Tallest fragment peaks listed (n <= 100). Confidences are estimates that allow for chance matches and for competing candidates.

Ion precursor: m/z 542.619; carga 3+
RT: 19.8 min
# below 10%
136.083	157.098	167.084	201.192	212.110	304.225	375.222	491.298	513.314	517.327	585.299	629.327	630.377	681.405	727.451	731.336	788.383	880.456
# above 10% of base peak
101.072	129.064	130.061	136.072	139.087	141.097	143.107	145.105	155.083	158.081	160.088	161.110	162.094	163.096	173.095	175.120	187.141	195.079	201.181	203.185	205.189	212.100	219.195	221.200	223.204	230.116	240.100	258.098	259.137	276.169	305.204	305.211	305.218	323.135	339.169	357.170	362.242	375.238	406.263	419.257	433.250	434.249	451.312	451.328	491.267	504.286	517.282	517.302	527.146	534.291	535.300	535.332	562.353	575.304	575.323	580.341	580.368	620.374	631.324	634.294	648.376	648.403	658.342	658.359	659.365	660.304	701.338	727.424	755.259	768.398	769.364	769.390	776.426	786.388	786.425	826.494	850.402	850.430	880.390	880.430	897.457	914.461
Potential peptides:
1. [iTRAQ8plex]-ETLQQM[Oxidation]AEVTR	very high
Modifications: an iTRAQ 8-plex tag on the N-terminus and oxidation on M6; Formula: C60[13C]7H116N19[15N]O24S; Share of listed intensity explained: 27%; Bond coverage: 9 of 10; Protein's organism: Felis catus; Order not shown by the fragments: Q5-M6
Peaks accounted for: imm. Q 101.072 | y1 175.120 | y2-NH3 259.137 | y2 276.169 | intact tag 305.211 | y3 375.238 | a1 406.263 | b1 434.249 | y4 504.286 | b2-H2O 517.302 | b2 535.300 | y5 575.323 | b3-H2O 630.377 | b3 648.376 | y6-CH4SO 658.359 | y7 850.402

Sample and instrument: Species of origin: Felis catus. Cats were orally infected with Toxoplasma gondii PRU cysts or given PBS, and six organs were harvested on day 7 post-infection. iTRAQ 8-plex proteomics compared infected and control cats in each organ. Sample conditions: time: 7 days post-infection. Proteins were proteolysed with trypsin. Instrument: TripleTOF 5600.